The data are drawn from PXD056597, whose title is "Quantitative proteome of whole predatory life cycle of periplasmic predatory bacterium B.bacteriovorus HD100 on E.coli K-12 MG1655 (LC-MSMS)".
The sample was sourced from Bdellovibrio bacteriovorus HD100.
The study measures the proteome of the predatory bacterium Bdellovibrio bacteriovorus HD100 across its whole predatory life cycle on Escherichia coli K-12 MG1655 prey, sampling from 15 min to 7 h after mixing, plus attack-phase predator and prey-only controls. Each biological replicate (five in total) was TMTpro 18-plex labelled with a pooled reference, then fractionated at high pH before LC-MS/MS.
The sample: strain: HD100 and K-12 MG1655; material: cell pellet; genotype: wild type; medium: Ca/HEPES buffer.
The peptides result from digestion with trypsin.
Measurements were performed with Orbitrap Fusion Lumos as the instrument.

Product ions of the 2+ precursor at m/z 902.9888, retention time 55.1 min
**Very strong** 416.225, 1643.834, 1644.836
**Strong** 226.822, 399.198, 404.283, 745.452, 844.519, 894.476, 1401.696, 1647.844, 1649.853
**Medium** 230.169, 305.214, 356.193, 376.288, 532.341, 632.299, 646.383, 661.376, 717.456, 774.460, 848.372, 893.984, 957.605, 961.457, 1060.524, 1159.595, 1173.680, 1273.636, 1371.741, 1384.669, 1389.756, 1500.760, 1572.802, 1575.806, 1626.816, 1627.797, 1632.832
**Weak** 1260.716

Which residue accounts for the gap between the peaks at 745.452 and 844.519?
A difference of 99.067 is observed; it matches valine (V), residue mass 99.068.

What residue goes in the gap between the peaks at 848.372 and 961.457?
The gap amounts to 113.085; the matching residue is leucine or isoleucine (L/I) at residue mass 113.084.

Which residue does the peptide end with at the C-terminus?
It is arginine (R).

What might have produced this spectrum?
[+304.2071]-VQNVVISESEPGSR (prob. 0.99)

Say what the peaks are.
- y4, 416.225
- b1, 404.283
- y13, 1401.696
- b4, 745.452
- b5, 844.519
- y4-NH3, 399.198
- p-NH3^2+, 894.476
- y10, 1060.524
- y6, 632.299
- y8, 848.372
- y9, 961.457
- a1, 376.288
- b3, 646.383
- y12, 1273.636
- b2, 532.341
- b6, 957.605
- p-H2O^2+, 893.984
- b10, 1389.756
- tag ion, 305.214
- y11, 1159.595
- y13-NH3, 1384.669
- a4, 717.456
- b8, 1173.680
- b10-H2O, 1371.741
- b9, 1260.716

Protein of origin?
Pilus assembly protein PilO (pilO, Q6MPI8), residues 157 to 170.